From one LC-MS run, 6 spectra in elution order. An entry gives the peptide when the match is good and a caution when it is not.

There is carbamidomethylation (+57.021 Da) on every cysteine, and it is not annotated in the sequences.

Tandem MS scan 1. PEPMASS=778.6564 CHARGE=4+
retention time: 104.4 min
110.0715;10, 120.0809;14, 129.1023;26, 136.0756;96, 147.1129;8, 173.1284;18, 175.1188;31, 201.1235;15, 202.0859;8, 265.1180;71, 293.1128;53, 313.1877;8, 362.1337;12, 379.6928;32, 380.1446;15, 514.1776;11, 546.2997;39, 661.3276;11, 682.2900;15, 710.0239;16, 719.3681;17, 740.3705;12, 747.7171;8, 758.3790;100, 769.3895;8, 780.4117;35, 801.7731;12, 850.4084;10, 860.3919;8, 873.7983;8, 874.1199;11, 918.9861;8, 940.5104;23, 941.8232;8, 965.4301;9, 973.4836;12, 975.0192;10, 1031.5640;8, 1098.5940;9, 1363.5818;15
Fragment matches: y1 +R 175.1188 | y4 +KQD 546.2997 | y5 +N[Deamidated] 661.3276 | y6 +P 758.3790 | y6^2 379.6928 | y9 +NLI 1098.5940 | y21^3 801.7731 | y23^3 +TD 873.7983 | y25^3 +SL 940.5104 | b2 +YE 293.1128 | b3 +S 380.1446 | b19^3 710.0239 | b20^3 +L 747.7171 | y6-18 740.3705 | b3-18 362.1337 | a2 265.1180 | internal SL-28 173.1284 | internal SL 201.1235 | internal PSK 313.1877 | imm H 110.0715 | imm Y 136.0756
ID: YESLTDPSKLDSGKELHINLIPN[Deamidated]KQDR
Certainty: highly likely
Other contenders: YESLTDPSKLDSGKELHINLIPNKQ[Deamidated]DR - less likely
Calculated mass: 3110.5884 Da
Stretches of unproven order: Y1-E2, T5-D6, P7-I18, K24-D26

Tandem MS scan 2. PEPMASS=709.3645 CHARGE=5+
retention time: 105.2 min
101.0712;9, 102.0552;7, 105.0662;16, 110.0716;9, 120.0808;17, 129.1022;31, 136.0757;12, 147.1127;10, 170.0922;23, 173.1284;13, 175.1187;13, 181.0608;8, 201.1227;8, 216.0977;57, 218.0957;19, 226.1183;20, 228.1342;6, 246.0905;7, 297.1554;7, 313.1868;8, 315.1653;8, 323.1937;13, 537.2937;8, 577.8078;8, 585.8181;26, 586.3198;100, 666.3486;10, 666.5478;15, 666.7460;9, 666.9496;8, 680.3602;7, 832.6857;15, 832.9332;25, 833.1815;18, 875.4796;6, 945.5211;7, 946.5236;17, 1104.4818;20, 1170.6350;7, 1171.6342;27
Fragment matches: y1 +R 175.1187 | y6^2 323.1937 | y30^5 666.3486 | b2 +SQ 216.0977 | b6^2 315.1653 | imm Q 101.0712 | imm E 102.0552 | imm F 120.0808 | y30^5 M+1 666.5478 | y30^5 M+2 666.7460 | y30^5 M+3 666.9496
ID: SQPSKTLFVKGLSEDTTEETLKESFDGSVRAR
Certainty: about even

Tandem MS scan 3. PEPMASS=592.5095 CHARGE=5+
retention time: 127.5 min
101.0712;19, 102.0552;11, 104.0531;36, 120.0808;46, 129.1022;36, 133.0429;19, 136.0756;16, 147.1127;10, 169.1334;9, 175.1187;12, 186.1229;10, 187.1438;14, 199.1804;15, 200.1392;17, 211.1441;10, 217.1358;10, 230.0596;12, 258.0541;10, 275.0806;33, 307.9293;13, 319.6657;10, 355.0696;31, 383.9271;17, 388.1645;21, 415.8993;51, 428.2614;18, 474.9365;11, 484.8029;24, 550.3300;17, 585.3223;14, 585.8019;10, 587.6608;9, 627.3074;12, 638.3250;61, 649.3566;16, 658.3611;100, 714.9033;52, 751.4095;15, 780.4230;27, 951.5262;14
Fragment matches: y1 +R 175.1187 | y7^2 428.2614 | y8^2 +I 484.8029 | y11^2 +ESM 658.3611 | y12^2 +L 714.9033 | y13^2 +M 780.4230 | b2 +CN 275.0806 | b3 +L 388.1645 | y10-17^2 585.3223 | y11-18^2 649.3566 | b2-17 258.0541 | b12-18^2 627.3074 | a1 133.0429 | internal GK 186.1229 | imm Q 101.0712 | imm E 102.0552 | imm M 104.0531
ID: CNLAGKPVVCATQMLESMITKPRPTR
Certainty: highly likely
Calculated mass: 2957.5071 Da
Stretches of unproven order: C1-N2, A4-Q13, E16-M18, T20-T25

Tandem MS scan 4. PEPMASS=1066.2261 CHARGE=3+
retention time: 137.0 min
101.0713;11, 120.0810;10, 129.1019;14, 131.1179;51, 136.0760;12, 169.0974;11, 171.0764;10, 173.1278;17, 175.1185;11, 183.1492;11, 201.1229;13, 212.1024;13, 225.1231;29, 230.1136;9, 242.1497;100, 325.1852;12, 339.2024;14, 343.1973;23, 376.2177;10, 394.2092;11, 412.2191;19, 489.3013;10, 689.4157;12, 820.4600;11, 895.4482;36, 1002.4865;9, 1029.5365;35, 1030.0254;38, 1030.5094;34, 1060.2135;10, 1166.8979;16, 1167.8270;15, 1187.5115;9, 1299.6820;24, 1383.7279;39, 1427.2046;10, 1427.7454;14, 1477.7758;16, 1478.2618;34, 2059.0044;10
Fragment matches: y3 +QTK 376.2177 | y4 +I 489.3013 | y6 +SL 689.4157 | y7 +M 820.4600 | y18^2 1029.5365 | y23^2 1299.6820 | y25^2 +PA 1383.7279 | y27^2 +TS 1477.7758 | b2 +LQ 242.1497 | b3 +T 343.1973 | y1-18 129.1019 | b2-17 225.1231 | b3-18 325.1852 | b4-18 412.2191 | b19-17^2 1002.4865 | p-17^3 1060.2135 | internal PA 169.0974 | internal SL-28 173.1278 | internal SL 201.1229 | internal QT-18 212.1024 | internal QT 230.1136 | internal PIQ 339.2024 | imm Q 101.0713
ID: LQTSPAPIQTTPPKDTCSPELLMSLIQTK picked at isotope +1
Certainty: highly likely
Calculated mass: 3194.6567 Da
Stretches of unproven order: L1-Q2, P5-A6, P7-T11, P12-L22, S24-L25, Q27-K29

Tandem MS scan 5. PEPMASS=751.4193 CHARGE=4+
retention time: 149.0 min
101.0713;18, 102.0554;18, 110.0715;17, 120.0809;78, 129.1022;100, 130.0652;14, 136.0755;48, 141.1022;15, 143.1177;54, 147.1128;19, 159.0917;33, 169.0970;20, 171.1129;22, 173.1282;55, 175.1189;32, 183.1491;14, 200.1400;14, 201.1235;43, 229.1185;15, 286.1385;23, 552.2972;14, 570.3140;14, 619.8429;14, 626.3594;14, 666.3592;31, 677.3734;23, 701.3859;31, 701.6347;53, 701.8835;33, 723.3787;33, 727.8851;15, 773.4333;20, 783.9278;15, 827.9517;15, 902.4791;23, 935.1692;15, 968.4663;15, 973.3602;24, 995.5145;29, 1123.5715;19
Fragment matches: y1 +K 147.1128 | y5 666.3592 | y8 +TDL 995.5145 | y9 +Q 1123.5715 | y25^3 902.4791 | y26^4 +P 701.3859 | b2 +KA 200.1400 | y1-18 129.1022 | imm Q 101.0713 | imm E 102.0554 | imm H 110.0715 | imm F 120.0809 | y26^4 M+1 701.6347 | y26^4 M+2 701.8835
ID: KAPPPLAAALAHEAVSQLLQTDLSEFRK picked at isotope +1
Certainty: about even

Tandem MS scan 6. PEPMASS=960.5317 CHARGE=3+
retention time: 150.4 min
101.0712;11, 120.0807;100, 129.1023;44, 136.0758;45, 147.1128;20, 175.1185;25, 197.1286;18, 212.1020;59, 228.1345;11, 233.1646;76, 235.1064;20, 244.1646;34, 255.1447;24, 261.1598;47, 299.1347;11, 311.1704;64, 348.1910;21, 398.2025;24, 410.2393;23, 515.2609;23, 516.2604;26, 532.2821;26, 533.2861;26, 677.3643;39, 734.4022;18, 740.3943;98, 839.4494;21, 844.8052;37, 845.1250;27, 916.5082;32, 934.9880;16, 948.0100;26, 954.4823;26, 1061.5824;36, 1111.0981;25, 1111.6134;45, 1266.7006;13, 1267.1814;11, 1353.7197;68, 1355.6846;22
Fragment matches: y1 +K 147.1128 | y2 +P 244.1646 | y7 740.3943 | y13 1353.7197 | y13^2 677.3643 | y18^2 948.0100 | y20^2 +NL 1061.5824 | b2 +IF 261.1598 | b3 +S 348.1910 | y1-18 129.1023 | a2 233.1646 | internal VP 197.1286 | internal PN 212.1020 | internal NL 228.1345 | internal FS 235.1064 | internal SPN 299.1347 | internal PNV 311.1704 | internal SPNV 398.2025 | internal PNVV 410.2393 | internal PGMTK 515.2609 | imm Q 101.0712 | imm F 120.0807 | internal PGMTK M+1 516.2604
ID: IFSPNVVNLTLVDLPGMTKVPVGDQPK picked at isotope +1
Certainty: more likely than not
Other contenders: IFSPN[Deamidated]VVNLTLVDLPGMTKVPVGDQPK - less likely

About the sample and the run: The sample analysed here came from Homo sapiens. Sample details: strain: primary erythroid progenitor (CFU-E) cells; material: whole cell lysate; clinical group: healthy donor; treatment: unstimulated, growth factor deprived; method: label-free LC-MS/MS, Q Exactive. Digest: trypsin. Frag. method: HCD.